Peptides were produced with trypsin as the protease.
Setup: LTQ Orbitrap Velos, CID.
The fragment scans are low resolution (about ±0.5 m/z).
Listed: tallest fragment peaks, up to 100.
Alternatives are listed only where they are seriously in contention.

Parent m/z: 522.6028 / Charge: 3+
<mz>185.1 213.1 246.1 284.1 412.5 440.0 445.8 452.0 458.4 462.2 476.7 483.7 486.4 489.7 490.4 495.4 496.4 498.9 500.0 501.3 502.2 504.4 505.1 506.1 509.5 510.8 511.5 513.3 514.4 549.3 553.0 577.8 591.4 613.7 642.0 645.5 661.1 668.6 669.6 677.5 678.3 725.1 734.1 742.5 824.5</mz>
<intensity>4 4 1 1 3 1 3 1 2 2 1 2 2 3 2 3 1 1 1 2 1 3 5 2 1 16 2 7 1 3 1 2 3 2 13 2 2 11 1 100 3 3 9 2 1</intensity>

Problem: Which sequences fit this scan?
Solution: KVLATTQM[+15.9949]QSTDAR
Estimated probability: 99%

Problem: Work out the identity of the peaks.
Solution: 412.5 -> b4; 495.4 -> b5-H2O; 496.4 -> b5-H2O 13C; 513.3 -> b5; 514.4 -> b5 13C; 549.3 -> y5; 577.8 -> y10^2; 613.7 -> y11^2; 677.5 -> y6

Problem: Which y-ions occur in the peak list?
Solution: y5, y6, y10 and y11.

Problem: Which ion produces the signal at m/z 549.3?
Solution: The ion at m/z 549.3 is y5, corresponding to the last 5 residues (STDAR), charge 1+.